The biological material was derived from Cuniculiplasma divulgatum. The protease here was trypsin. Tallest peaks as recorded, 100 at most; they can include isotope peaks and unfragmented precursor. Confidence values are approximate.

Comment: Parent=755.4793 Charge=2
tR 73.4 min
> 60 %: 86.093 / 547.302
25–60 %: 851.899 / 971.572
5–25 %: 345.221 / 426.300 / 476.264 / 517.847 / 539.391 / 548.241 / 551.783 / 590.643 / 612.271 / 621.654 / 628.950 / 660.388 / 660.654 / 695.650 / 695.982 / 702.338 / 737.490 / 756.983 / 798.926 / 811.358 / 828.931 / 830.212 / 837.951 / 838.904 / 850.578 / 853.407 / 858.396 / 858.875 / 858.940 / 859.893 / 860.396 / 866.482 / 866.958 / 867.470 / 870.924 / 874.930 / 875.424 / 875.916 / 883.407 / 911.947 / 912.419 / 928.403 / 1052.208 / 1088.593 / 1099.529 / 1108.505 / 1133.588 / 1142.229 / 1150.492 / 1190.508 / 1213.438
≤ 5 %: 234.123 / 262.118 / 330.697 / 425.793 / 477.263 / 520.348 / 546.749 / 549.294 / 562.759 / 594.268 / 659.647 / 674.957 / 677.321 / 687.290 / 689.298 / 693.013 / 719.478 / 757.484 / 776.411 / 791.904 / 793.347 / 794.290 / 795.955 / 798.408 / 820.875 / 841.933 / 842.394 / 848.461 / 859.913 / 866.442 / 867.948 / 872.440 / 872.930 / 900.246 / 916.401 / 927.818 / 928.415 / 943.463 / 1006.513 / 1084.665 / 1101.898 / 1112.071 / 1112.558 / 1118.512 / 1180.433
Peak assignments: 345.221 (y3 +IGR); 476.264 (y4 +M); 547.302 (y5 +A); 660.388 (y6 +I); 971.572 (y9 +PTI); 1084.665 (y10 +L); 426.300 (b4); 539.391 (b5 +L); 737.490 (b7 +PT); 850.578 (b8 +I); 425.793 (b8++); 517.847 (b10++ +IA); 719.478 (b7-H2O); 477.263 (y4 iso1)
Best hit: LIAKLPTIIAMIGR
P(correct): 0.99
Modifications: none; Precursor mass error: -2.4 ppm; Measured neutral mass: 1508.944 Da; Residues the ladder does not order: L1-K4, P6-T7, I12-R14